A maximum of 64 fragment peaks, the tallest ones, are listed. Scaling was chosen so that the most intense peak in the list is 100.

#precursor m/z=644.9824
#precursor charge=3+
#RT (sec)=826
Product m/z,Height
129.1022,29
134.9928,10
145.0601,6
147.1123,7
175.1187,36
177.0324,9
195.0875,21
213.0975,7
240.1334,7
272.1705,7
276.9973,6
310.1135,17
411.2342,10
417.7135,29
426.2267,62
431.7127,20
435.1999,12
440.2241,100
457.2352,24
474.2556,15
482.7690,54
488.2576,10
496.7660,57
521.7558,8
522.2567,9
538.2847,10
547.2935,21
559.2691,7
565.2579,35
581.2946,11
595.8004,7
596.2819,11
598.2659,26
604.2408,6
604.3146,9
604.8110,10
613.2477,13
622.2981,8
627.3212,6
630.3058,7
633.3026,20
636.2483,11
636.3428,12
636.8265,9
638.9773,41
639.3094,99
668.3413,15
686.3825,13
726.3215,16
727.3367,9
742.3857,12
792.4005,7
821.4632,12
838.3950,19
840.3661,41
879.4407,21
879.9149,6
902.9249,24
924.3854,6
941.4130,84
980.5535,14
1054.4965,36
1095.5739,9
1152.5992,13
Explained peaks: 175.1187 [y1] | 240.1334 [b2-H2O] | 431.7127 [b7-NH3^2] | 435.1999 [y3] | 440.2241 [b7^2] | 488.2576 [b8-NH3^2] | 496.7660 [b8^2] | 538.2847 [b9-H2O^2] | 547.2935 [b9^2] | 559.2691 [y13^3] | 595.8004 [b10-NH3^2] | 596.2819 [y9^2] | 598.2659 [y4] | 604.3146 [b10^2] | 604.8110 [b10^2 iso1] | 638.9773 [p-H2O^3] | 639.3094 [p-NH3^3] | 668.3413 [b11^2] | 726.3215 [y5] | 742.3857 [b6] | 838.3950 [y13^2] | 840.3661 [y6] | 879.4407 [b7] | 879.9149 [b14^2] | 902.9249 [y14^2] | 924.3854 [y7-NH3] | 941.4130 [y7] | 1054.4965 [y8]
Suggested sequence: KEERQAHLTNQYMQ[Deamidated]R, 99%
Molecular formula: C80H129N27O27S
Matched intensity: 58%
Bond coverage: 10 of 14
Protein: Polyadenylate-binding protein 1 (PABPC1, P11940)
Measured neutral mass: 1931.925 Da
Order taken from the database: E3-A6, M13-Q14

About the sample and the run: Sample source (organism): Homo sapiens. The sample: strain: HEK293; material: cells; method: affinity purification LC-MS/MS, Q Exactive. The digesting enzyme was trypsin. Fragmentation was done with HCD.